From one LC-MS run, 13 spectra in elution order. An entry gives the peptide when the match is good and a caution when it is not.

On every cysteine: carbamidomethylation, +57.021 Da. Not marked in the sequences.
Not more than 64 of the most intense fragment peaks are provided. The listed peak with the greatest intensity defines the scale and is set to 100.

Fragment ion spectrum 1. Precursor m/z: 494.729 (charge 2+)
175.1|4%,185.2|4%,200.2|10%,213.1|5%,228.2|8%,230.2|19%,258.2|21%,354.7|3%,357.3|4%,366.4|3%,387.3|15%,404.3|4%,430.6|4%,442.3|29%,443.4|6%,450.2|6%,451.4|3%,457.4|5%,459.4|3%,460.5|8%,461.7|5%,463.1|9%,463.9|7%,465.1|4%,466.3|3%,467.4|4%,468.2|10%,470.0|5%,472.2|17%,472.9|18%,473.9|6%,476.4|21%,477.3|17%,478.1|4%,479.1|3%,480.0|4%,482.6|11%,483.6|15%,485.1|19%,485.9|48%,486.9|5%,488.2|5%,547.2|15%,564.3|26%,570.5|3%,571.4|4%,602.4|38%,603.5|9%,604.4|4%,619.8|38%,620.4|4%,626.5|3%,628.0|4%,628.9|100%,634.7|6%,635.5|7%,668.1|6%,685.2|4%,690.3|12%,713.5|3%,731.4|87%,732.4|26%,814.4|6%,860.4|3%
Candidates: not identified
Measured neutral mass: 987.443 Da

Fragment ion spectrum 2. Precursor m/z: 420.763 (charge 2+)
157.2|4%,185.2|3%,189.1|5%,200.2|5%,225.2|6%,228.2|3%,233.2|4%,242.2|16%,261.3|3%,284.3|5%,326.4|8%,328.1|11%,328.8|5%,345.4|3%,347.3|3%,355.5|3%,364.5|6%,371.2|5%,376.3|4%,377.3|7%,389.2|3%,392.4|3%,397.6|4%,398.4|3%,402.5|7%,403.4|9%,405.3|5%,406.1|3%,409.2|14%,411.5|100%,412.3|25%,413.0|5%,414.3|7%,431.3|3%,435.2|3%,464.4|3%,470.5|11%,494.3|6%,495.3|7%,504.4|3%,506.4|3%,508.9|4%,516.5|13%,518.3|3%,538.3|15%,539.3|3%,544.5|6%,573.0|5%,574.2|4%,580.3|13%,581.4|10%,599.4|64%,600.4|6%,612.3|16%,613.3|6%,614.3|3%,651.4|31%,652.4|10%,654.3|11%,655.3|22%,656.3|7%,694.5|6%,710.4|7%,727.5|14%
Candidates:
* IQEPLIK: favoured
Measured neutral mass: 839.511 Da
Annotated peaks:
411.5 precursor-H2O++
599.4 y5
242.2 b2
727.5 y6
470.5 y4
710.4 y6-NH3
600.4 y5 13C
694.5 b6
225.2 b2-NH3
371.2 b3

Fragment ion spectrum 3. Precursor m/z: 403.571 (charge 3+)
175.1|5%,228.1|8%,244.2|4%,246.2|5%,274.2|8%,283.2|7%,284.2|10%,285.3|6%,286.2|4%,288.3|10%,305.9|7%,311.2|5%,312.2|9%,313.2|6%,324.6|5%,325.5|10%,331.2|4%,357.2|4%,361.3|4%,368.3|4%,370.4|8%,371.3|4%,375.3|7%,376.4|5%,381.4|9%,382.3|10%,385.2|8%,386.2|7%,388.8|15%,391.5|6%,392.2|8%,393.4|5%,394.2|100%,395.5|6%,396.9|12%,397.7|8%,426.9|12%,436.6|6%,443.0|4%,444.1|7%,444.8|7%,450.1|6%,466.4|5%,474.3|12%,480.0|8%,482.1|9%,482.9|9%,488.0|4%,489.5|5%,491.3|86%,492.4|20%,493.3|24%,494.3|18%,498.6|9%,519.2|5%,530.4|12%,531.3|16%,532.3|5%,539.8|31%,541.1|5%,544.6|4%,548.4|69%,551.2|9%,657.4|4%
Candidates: no peptide assigned
Measured neutral mass: 1207.691 Da

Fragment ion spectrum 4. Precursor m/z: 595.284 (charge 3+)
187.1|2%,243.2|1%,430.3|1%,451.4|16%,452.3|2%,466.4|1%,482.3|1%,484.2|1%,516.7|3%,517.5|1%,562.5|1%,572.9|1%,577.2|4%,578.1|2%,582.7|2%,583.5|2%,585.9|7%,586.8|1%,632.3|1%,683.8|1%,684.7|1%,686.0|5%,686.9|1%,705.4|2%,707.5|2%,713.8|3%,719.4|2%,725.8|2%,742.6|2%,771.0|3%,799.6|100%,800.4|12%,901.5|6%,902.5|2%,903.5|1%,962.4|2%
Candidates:
* SVGGIESEDDYPYKPK: probable
Modified residues: none
Cleavages seen: 2 of 15
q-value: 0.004
Measured neutral mass: 1782.830 Da
Order taken from the database: S1-V2, G3-I5, E6-K16
Annotated peaks:
799.6 y14++
451.4 y11-H2O+++
686.0 y11++
187.1 b2

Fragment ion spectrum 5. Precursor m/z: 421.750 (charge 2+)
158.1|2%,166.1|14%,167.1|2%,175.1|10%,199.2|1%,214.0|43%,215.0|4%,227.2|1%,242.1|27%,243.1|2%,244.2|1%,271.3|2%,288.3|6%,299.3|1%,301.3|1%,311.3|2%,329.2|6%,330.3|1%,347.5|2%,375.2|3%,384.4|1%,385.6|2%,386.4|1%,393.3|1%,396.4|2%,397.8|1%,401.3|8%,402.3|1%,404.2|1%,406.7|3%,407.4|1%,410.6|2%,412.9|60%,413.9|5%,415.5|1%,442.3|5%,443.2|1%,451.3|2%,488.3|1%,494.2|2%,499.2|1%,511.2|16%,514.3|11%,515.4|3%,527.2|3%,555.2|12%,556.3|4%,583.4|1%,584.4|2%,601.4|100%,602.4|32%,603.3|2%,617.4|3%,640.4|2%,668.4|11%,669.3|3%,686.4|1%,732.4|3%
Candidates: unknown
Measured neutral mass: 841.485 Da

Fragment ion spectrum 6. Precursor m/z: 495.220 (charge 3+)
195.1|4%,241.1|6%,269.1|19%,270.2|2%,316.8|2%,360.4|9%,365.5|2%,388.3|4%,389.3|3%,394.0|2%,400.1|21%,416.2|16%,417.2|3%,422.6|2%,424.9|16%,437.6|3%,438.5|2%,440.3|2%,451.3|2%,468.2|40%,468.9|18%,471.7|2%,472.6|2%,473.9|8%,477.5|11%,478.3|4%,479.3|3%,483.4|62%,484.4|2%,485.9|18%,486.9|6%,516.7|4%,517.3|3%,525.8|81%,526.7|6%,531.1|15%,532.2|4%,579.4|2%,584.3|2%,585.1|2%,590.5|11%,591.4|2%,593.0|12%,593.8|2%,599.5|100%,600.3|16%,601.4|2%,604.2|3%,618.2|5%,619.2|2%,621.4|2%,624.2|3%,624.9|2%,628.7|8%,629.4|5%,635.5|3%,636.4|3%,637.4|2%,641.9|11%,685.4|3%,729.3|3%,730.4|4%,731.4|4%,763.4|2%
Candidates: unknown
Measured neutral mass: 1482.638 Da

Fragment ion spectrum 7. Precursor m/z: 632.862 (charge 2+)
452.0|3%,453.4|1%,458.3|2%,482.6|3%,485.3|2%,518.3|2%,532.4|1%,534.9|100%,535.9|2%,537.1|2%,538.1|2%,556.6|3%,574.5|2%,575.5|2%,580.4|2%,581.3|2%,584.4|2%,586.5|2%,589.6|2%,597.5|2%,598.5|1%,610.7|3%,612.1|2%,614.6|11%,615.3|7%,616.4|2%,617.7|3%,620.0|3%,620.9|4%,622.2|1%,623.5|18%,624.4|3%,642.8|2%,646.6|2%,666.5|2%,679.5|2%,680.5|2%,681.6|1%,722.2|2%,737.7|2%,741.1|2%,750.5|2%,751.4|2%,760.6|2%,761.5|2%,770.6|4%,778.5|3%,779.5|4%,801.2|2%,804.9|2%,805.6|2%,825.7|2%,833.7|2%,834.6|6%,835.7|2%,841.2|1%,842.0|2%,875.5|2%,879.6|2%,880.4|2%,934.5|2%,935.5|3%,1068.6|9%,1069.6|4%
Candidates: unidentified
Measured neutral mass: 1263.709 Da

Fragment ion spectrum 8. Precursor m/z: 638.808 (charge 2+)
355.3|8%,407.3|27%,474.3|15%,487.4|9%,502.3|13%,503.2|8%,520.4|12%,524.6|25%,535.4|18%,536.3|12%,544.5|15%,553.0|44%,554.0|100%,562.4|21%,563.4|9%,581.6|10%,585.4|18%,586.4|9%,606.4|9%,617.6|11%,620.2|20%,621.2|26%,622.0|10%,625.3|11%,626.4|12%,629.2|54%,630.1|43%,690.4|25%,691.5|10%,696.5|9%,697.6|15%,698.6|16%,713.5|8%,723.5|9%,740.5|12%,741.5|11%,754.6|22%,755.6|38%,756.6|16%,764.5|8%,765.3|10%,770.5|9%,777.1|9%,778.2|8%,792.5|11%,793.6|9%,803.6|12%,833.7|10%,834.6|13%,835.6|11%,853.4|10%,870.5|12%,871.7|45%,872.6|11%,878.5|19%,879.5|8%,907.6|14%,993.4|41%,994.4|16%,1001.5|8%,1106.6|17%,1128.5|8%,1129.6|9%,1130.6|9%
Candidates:
* GLLDNEDIMEK: secure
Modified residues: none
Cleavages seen: 8 of 10
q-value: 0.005
Measured neutral mass: 1275.601 Da
Order taken from the database: G1-L2, E6-D7
Annotated peaks:
554.0 y9++
993.4 y8
407.3 y3
878.5 y7
1106.6 y9
994.4 y8 13C
502.3 y4-H2O
740.5 b7-NH3
870.5 b8
520.4 y4
625.3 b6-NH3
853.4 b8-NH3
1130.6 b10
1001.5 b9
879.5 y7 13C
764.5 y6

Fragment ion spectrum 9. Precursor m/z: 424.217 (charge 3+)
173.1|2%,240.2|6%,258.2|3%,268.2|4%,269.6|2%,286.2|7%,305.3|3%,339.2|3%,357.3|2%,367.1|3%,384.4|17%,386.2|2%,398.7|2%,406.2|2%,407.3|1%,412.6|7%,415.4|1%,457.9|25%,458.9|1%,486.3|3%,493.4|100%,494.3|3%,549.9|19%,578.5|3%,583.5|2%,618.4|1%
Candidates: unknown
Measured neutral mass: 1269.629 Da

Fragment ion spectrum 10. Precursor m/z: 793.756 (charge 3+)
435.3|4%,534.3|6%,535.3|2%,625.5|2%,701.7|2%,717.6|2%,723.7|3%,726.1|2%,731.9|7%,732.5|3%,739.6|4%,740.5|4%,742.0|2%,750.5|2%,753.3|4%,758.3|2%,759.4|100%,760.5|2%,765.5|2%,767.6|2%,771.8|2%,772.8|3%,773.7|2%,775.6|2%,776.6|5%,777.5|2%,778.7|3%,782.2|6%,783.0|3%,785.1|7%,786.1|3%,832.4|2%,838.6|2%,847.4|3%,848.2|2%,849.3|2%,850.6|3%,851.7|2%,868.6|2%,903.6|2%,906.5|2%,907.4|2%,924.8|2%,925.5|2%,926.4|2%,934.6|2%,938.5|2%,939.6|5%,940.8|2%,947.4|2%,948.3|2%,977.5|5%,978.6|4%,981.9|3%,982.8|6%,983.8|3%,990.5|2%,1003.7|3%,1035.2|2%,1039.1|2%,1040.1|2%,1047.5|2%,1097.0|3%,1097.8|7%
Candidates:
* SVTENGVTITTFSPPIRDFAVK: uncertain
Measured neutral mass: 2378.246 Da
Annotated peaks: -

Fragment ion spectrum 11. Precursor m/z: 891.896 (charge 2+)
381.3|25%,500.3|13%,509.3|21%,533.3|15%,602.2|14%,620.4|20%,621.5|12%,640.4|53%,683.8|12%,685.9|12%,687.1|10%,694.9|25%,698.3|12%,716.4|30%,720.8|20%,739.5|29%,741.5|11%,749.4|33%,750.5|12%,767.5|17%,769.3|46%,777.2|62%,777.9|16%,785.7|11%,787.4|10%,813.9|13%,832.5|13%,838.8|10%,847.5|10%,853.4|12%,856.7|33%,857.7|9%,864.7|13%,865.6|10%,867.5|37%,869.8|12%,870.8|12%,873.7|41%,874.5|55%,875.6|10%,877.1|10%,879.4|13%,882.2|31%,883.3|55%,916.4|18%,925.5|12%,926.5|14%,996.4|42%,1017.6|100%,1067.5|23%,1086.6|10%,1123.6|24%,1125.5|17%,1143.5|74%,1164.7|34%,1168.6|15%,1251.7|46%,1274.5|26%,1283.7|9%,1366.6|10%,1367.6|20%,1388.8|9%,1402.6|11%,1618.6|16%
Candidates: unknown
Measured neutral mass: 1781.777 Da

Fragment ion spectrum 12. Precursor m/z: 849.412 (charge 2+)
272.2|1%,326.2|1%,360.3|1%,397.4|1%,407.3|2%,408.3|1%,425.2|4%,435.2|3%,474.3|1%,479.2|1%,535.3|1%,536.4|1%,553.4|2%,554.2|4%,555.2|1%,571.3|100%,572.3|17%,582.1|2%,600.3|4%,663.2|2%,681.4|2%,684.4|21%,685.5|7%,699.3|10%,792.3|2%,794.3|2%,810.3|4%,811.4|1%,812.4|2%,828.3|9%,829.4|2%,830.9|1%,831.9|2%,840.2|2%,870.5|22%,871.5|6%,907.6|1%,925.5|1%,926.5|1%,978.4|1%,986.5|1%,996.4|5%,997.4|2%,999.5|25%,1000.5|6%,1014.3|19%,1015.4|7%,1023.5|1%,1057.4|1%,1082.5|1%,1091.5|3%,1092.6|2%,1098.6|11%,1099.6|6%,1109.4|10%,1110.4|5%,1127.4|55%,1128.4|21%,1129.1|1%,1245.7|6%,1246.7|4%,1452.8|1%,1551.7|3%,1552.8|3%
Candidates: no confident match
Measured neutral mass: 1696.809 Da

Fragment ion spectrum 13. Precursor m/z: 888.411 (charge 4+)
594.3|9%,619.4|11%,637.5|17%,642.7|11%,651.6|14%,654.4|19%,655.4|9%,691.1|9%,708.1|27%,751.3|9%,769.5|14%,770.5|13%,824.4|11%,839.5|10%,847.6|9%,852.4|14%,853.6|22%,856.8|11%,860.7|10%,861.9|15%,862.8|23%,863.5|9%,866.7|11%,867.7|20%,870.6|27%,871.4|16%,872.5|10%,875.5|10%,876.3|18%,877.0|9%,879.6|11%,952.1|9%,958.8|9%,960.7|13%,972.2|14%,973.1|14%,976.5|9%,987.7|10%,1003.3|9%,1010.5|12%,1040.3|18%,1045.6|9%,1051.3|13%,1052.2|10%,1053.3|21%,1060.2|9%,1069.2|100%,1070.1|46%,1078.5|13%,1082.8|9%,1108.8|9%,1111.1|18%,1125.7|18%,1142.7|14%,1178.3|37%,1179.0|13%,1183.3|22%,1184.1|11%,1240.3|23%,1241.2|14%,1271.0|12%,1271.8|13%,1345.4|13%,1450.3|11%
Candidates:
* (+42.01)-SEHKIPQPLDNIGCQDLLQEDYSHCGWLR: probable
Modified residues: acetylation on the N-terminus
Cleavages seen: 8 of 28
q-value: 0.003
Measured neutral mass: 3549.615 Da
Order taken from the database: S1-I5, P6-Q7, P8-L9, D10-N11, G13-C14, Q15-L18, Q19-D21, Y22-R29
Annotated peaks:
1069.2 y17++
708.1 b12++
1240.3 y20++
1125.7 y18++
637.5 b5
651.6 b11++
1345.4 y22++
1051.3 b18++
1078.5 y8
960.7 y15++
619.4 b5-H2O

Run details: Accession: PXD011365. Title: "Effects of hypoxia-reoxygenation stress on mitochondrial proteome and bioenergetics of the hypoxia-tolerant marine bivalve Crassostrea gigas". Sample organism: Magallana gigas. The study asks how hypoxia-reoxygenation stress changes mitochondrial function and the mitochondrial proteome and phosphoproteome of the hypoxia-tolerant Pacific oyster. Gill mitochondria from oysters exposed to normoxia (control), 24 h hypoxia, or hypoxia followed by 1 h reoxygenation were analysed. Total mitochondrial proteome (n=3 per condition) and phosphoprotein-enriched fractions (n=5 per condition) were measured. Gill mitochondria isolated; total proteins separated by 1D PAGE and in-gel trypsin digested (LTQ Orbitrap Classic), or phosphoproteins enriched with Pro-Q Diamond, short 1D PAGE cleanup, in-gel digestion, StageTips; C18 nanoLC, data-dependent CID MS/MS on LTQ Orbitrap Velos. The sample: material: gill mitochondria; extract: phosphoprotein-enriched mitochondrial proteins. The peptides come from proteins digested with trypsin. Spectra were acquired by CID fragmentation. Fragment masses are of low resolution, good to about 0.5 m/z.